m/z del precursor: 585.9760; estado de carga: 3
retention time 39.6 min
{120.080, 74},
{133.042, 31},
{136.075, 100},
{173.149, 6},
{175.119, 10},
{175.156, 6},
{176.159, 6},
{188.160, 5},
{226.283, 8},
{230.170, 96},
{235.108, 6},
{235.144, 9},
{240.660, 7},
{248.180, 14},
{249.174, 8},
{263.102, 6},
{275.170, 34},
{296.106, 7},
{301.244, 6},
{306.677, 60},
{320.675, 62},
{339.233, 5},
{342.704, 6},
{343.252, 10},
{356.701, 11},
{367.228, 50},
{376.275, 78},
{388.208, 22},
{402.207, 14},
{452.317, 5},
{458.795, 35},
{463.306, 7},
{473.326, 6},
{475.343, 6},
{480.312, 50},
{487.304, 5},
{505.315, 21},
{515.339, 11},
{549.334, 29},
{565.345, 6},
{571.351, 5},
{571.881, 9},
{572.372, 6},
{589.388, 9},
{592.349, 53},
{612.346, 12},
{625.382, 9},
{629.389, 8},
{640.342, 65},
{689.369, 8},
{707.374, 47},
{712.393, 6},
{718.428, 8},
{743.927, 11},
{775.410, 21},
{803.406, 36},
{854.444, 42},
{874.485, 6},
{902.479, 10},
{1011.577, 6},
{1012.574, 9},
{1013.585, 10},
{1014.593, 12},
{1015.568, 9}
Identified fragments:
376.275: y1
505.315: y2
592.349: y3
707.374: y4
854.444: y5
367.228: b1
480.312: b2
240.660: b2++
640.342: b3
320.675: b3++
803.406: b4
402.207: b4++
902.479: b5
487.304: y2-H2O
689.369: y4-H2O
339.233: a1
452.317: a2
612.346: a3
775.410: a4
235.108: int(FD-CO)
263.102: int(FD)
120.080: immonium F
133.042: immonium C(cam)
136.075: immonium Y
230.170: intact tag
ID: (+229.16)-HLC(+57.02)YVFDSEK(+229.16)
Confidence: 99%
Modifications: a TMT 6/10/11-plex tag on the N-terminus, carbamidomethylation on C3 and a TMT 6/10/11-plex tag on K10 | Molecular formula: C74[13C]8H124N16[15N]2O22S | Error: -0.3 ppm | Bond coverage: 9 of 9 | Species: Homo sapiens | Neutral mass: 1754.906 Da | Order taken from the database: none

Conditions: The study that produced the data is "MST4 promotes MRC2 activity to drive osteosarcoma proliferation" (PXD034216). The sample was taken from Homo sapiens. The proteins had been digested by trypsin. Recorded with HCD fragmentation (instrument: Orbitrap Fusion).